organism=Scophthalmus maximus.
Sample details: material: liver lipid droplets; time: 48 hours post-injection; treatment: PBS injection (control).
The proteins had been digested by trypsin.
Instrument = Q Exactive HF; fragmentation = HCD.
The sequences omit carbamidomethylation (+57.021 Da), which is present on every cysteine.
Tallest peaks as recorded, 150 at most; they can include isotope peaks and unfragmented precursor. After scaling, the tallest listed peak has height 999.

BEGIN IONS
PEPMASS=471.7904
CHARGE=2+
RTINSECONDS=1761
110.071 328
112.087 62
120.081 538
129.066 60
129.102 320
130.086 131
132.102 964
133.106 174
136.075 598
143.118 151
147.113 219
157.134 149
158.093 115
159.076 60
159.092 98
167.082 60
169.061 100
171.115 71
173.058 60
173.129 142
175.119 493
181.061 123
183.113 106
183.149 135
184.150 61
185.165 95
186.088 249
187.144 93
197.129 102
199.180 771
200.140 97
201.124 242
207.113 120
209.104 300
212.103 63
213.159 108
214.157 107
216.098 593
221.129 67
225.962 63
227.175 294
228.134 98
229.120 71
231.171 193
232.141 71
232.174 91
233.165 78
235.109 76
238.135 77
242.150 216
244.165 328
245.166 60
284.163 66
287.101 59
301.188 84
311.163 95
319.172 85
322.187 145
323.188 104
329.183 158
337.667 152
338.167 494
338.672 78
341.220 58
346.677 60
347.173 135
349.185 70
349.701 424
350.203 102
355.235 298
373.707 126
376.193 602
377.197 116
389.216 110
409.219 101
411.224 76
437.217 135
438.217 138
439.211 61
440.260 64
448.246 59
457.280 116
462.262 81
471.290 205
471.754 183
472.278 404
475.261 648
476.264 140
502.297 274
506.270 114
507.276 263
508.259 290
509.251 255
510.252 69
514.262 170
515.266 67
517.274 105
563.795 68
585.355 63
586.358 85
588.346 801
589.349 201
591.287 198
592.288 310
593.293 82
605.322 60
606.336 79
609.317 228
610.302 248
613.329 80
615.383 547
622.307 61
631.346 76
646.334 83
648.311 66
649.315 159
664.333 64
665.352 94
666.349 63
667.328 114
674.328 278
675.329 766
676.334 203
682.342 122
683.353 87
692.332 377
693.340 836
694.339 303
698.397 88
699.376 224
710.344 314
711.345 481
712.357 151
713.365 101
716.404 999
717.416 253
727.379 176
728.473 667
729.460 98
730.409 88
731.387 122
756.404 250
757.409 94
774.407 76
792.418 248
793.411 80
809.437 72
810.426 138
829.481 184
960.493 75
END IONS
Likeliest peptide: LLQLVGSGR
Est. probability: 0.99
Modified residues: none
Elemental formula: C41H75N13O12
Theoretical neutral mass: 941.5658 Da
Mass error: +0.5 ppm
Fragment assignments: 112.087 Imm-R-NH3 | 158.093 y1-NH3 | 175.119 y1 | 199.180 a2 | 227.175 b2 | 232.141 y2 | 238.135 y5 2+ | 319.172 y3 | 341.220 QLV internal | 349.701 y7-H2O 2+ | 350.203 y7-H2O 2+ M+1 | 355.235 b3 | 376.193 y4 | 377.197 y4 M+1 | 475.261 y5 | 476.264 y5 M+1 | 588.346 y6 | 589.349 y6 M+1 | 698.397 y7-H2O | 699.376 y7-NH3 | 716.404 y7 | 829.481 y8